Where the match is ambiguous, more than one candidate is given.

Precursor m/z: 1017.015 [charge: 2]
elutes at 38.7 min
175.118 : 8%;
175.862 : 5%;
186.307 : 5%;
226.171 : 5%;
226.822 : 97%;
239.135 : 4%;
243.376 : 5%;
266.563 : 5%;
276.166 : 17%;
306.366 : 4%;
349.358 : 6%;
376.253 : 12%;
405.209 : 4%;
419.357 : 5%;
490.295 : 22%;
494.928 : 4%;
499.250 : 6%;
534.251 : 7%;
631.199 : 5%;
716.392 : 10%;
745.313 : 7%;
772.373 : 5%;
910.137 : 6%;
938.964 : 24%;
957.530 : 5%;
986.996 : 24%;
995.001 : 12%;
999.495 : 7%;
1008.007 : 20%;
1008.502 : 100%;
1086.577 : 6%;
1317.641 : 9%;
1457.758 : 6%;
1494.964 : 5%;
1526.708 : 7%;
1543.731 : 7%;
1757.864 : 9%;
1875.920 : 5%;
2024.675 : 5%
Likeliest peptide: [+304.2071]-ANPEQLEEQREETR
Assignment confidence: 99%
PTMs: a TMTpro tag on the N-terminus
Chemical formula: C77[13C]7H138N24[15N]2O32
Share of listed intensity explained: 49%
Bond coverage: 9 of 13
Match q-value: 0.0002
Measured neutral mass: 2032.015 Da
Order not shown by the fragments: P3-E4, Q5-L6, E8-R10
Fragment ions:
y1 175.118
y2 276.166
b1 376.253
y3 405.209
b2 490.295
y4 534.251
b4 716.392
y12(2+) 772.373
b6 957.530
precursor-18(2+) 1008.007
precursor-17(2+) 1008.502
b7 1086.577
y10 1317.641
y12-17 1526.708
y12 1543.731
b12 1757.864

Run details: Protease for the digest: trypsin. The instrument was Orbitrap Fusion Lumos.